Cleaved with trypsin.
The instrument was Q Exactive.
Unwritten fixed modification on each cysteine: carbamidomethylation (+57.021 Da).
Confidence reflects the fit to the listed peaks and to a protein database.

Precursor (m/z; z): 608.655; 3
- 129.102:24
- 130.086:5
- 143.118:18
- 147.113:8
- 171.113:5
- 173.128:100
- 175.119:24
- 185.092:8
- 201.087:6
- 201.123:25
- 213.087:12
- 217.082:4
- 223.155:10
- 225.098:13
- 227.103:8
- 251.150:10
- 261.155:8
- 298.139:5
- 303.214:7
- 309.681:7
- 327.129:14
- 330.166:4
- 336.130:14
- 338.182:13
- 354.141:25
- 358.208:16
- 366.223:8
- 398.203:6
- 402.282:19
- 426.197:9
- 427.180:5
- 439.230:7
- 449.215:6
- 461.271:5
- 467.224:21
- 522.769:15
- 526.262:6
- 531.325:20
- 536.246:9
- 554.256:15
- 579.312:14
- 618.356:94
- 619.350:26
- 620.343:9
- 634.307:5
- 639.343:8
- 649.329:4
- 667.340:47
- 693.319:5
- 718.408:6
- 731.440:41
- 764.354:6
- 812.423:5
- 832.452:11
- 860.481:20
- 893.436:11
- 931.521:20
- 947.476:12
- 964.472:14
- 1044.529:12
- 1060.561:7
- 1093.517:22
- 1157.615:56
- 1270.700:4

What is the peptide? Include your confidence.
SLESHLPEAELSEVKR - 98%

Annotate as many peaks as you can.
m/z 175.119: y1
m/z 303.214: y2
m/z 402.282: y3
m/z 531.325: y4
m/z 618.356: y5
m/z 309.681: y5++
m/z 731.440: y6
m/z 366.223: y6++
m/z 860.481: y7
m/z 931.521: y8
m/z 1060.561: y9
m/z 1157.615: y10
m/z 579.312: y10++
m/z 1270.700: y11
m/z 812.423: y14++
m/z 201.123: b2
m/z 330.166: b3
m/z 554.256: b5
m/z 667.340: b6
m/z 893.436: b8
m/z 964.472: b9
m/z 1093.517: b10
m/z 536.246: b5-H2O
m/z 649.329: b6-H2O
m/z 173.128: a2
m/z 526.262: a5
m/z 639.343: a6
m/z 201.087: EA internal
m/z 217.082: ES internal
m/z 223.155: HL-CO internal
m/z 225.098: SH internal
m/z 227.103: PE internal
m/z 251.150: HL internal
m/z 298.139: PEA internal
m/z 336.130: ESH-H2O internal
m/z 338.182: SHL internal
m/z 354.141: ESH internal
m/z 427.180: PEAE internal
m/z 467.224: LESH internal

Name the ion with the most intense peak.
The signal at m/z 173.128 corresponds to a2, namely the first 2 residues (SL), charge 1+, minus CO.